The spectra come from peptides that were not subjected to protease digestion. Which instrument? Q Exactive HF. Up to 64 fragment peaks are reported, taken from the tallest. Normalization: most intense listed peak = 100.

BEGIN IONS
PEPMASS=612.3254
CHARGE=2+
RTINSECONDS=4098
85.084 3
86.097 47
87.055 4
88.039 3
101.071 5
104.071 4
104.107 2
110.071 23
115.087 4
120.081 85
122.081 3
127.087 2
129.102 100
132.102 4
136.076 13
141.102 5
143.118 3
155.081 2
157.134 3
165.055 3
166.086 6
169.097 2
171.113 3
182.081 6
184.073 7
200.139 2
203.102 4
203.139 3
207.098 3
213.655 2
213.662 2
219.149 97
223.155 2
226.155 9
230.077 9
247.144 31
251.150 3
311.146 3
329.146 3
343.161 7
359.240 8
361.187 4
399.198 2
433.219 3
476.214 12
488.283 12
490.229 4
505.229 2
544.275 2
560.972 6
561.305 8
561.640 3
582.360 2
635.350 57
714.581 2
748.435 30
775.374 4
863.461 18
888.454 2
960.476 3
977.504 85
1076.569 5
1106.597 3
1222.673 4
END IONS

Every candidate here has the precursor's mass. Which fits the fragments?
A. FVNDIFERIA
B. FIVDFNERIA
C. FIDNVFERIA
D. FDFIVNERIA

Option A.

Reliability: high, 99%
Interpreted peaks: 86.10 [imm L/I], 87.06 [imm N], 88.04 [imm D], 120.08 [imm F], 203.14 [y2], 219.15 [a2], 230.08 [int. ND], 247.14 [b2], 329.15 [int. VND], 343.16 [int. NDI], 359.24 [y3], 361.19 [b3], 433.22 [int. FER], 476.21 [b4], 488.28 [y4], 490.23 [int. NDIF], 505.23 [int. DIFE], 635.35 [y5], 748.44 [y6], 863.46 [y7], 960.48 [y8-NH3], 977.50 [y8], 1076.57 [y9]